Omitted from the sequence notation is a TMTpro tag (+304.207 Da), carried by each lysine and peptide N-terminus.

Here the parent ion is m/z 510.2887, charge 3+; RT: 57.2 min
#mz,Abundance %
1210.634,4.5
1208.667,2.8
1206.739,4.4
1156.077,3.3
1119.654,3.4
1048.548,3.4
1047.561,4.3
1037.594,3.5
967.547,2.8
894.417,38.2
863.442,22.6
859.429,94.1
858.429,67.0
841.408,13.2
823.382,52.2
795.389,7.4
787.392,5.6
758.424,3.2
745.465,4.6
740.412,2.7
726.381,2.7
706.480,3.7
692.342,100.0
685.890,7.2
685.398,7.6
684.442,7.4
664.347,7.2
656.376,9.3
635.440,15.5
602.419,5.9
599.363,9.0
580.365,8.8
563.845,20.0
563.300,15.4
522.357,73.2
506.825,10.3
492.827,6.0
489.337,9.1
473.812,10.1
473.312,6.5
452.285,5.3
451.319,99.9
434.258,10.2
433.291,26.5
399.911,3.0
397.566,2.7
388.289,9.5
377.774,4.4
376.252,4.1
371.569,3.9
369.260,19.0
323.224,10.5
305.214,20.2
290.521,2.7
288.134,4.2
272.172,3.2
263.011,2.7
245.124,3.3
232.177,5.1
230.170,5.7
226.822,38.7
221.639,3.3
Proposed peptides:
- EEEMALAK (prob. 0.99)
Modifications: only the fixed ones
Chemical formula: C54[13C]14H115N11[15N]4O21S
Theoretical neutral mass: 1527.8464 Da
Bonds covered: 7 of 7
Protein's organism: Bdellovibrio bacteriovorus
Marked peaks:
- 305.214: whole tag
- 434.258: b1
- 451.319: y1
- 522.357: y2
- 563.300: b2
- 635.440: y3
- 664.347: a3
- 692.342: b3
- 706.480: y4
- 795.389: a4
- 823.382: b4
- 894.417: b5

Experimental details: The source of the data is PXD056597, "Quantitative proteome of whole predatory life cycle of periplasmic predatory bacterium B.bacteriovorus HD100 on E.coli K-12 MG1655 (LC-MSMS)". Species of origin: Bdellovibrio bacteriovorus HD100. The sample: strain: HD100 and K-12 MG1655; material: cell pellet; genotype: wild type; medium: Ca/HEPES buffer. Digestion: trypsin. Acquisition instrument: Orbitrap Fusion Lumos.